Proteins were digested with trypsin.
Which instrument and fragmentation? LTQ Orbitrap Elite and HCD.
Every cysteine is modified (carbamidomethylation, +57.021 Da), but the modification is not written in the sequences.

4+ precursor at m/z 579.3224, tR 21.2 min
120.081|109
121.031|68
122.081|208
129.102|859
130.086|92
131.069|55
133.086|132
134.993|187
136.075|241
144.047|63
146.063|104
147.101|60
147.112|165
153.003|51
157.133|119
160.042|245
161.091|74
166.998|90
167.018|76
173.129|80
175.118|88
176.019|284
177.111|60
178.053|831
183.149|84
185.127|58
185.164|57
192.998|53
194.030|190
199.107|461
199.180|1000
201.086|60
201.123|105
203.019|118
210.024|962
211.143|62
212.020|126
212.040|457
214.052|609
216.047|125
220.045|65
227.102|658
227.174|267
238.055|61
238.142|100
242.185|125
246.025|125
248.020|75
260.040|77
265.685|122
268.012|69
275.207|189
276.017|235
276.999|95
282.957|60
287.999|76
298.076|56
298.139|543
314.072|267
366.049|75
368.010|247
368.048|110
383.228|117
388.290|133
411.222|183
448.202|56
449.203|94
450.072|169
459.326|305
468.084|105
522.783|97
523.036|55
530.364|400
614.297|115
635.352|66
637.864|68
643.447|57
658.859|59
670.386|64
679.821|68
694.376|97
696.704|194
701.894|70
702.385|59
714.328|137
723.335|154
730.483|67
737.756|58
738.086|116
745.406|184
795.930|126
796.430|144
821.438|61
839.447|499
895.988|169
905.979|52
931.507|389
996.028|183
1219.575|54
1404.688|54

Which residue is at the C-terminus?
Lysine, symbol K.

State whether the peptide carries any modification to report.
Nope.

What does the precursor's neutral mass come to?
Neutral mass: 2313.260 Da; formula: (m/z − 1.00728) × 4.

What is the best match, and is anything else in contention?
LIPEALSTSQERAGMSLAALKK, almost certain

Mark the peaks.
129.10: y1-H2O, 130.09: y1-NH3, 147.11: y1, 199.18: a2, 227.17: b2, 265.69: y5^2+, 275.21: y2, 298.14: internal-PEA, 388.29: y3, 411.22: internal-IPEA, 459.33: y4, 522.78: y20^4+, 523.04: y20^4+ M+1, 530.36: y5, 637.86: y12^2+, 643.45: y6, 696.70: y20^3+, 701.89: y13^2+, 730.48: y7, 745.41: y14^2+, 795.93: y15^2+, 796.43: y15^2+ M+1, 839.45: y16^2+, 895.99: y17^2+, 931.51: y18^2+, 996.03: y19^2+